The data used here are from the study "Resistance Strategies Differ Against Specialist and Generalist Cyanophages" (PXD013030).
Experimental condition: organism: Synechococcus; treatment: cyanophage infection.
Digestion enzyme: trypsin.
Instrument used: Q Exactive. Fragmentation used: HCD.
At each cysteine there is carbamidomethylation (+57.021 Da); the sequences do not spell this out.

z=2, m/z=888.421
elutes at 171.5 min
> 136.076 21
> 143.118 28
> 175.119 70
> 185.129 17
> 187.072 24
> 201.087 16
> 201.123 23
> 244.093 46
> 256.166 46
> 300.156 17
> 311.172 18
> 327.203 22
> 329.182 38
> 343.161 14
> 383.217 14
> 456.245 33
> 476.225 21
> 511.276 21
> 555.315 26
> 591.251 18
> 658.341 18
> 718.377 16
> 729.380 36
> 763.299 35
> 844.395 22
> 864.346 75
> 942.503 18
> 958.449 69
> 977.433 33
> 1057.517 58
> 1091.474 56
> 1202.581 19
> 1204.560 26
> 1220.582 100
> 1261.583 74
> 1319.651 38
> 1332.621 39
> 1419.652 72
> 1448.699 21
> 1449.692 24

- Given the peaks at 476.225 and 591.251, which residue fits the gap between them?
  They sit 115.026 apart, and that matches aspartate (D) (residue mass 115.027).

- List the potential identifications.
  GEGISAGLNITGDDWDR (high, 99%)

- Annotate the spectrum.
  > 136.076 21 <n/a>
> 143.118 28 <n/a>
> 175.119 70 <y1>
> 185.129 17 <n/a>
> 187.072 24 <b2>
> 201.087 16 <n/a>
> 201.123 23 <internal-IS>
> 244.093 46 <b3>
> 256.166 46 <n/a>
> 300.156 17 <internal-EGI>
> 311.172 18 <internal-NIT-H2O>
> 327.203 22 <n/a>
> 329.182 38 <internal-NIT>
> 343.161 14 <n/a>
> 383.217 14 <n/a>
> 456.245 33 <n/a>
> 476.225 21 <y3>
> 511.276 21 <n/a>
> 555.315 26 <n/a>
> 591.251 18 <y4>
> 658.341 18 <n/a>
> 718.377 16 <n/a>
> 729.380 36 <n/a>
> 763.299 35 <y6>
> 844.395 22 <n/a>
> 864.346 75 <y7>
> 942.503 18 <n/a>
> 958.449 69 <n/a>
> 977.433 33 <y8>
> 1057.517 58 <n/a>
> 1091.474 56 <y9>
> 1202.581 19 <n/a>
> 1204.560 26 <y10>
> 1220.582 100 <n/a>
> 1261.583 74 <y11>
> 1319.651 38 <n/a>
> 1332.621 39 <y12>
> 1419.652 72 <y13>
> 1448.699 21 <n/a>
> 1449.692 24 <n/a>

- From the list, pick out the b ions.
  b2 and b3.